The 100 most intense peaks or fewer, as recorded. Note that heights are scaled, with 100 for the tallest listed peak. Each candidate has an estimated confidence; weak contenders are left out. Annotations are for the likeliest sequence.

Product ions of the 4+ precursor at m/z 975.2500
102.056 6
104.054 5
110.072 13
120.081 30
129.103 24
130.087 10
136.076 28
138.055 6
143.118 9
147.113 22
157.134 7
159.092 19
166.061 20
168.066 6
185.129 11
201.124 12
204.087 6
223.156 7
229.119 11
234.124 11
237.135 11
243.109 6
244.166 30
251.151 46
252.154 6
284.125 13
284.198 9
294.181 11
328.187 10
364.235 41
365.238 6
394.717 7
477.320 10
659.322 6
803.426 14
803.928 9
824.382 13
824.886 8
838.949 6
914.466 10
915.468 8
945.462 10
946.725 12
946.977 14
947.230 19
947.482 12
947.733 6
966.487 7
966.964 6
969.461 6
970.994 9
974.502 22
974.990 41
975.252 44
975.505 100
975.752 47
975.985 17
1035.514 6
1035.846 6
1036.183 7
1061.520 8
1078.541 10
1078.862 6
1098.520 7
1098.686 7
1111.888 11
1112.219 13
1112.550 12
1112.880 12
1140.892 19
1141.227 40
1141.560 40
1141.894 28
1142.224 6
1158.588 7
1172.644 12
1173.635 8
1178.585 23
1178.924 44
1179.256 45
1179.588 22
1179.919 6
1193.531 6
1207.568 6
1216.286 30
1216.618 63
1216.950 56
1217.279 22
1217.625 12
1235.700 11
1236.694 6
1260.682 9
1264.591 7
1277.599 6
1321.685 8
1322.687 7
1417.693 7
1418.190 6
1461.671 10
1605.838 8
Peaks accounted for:
* 147.113 = y1
* 294.181 = y2
* 659.322 = y5
* 1461.671 = y13
* 824.382 = y14^2
* 1035.514 = y27^3
* 1111.888 = y29^3
* 1140.892 = y30^3
* 1178.585 = y31^3
* 1216.286 = y32^3
* 946.725 = y33^4
* 251.151 = b2
* 364.235 = b3
* 477.320 = b4
* 129.103 = y1-H2O
* 130.087 = y1-NH3
* 223.156 = a2
* 102.056 = Imm-E
* 104.054 = Imm-M
* 110.072 = Imm-H
* 120.081 = Imm-F
* 136.076 = Imm-Y
* 159.092 = Imm-W
* 252.154 = b2 iso1
* 365.238 = b3 iso1
* 824.886 = y14^2 iso1
* 946.977 = y33^4 iso1
* 947.230 = y33^4 iso2
* 947.482 = y33^4 iso3
* 1035.846 = y27^3 iso1
* 1036.183 = y27^3 iso2
* 1112.219 = y29^3 iso1
* 1112.550 = y29^3 iso2
* 1112.880 = y29^3 iso3
* 1141.227 = y30^3 iso1
* 1141.560 = y30^3 iso2
* 1141.894 = y30^3 iso3
* 1178.924 = y31^3 iso1
* 1179.256 = y31^3 iso2
* 1179.588 = y31^3 iso3
* 1216.618 = y32^3 iso1
* 1216.950 = y32^3 iso2
* 1217.279 = y32^3 iso3
Potential peptides:
#1 IHLISTQSAIPYALRVELEDWNGRTSTADYAMFK via the M+1 peak - 90%
Modifications: none | Chemical formula: C175H270N46O53S | Calculated mass: 3895.9567 Da | Share of listed intensity explained: 55% | From protein: Fibrinogen gamma chain (FGG, P02679) | Species: Homo sapiens

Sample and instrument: Taxon: Homo sapiens. Cleavage enzyme: trypsin. MS2 fragmentation method: HCD.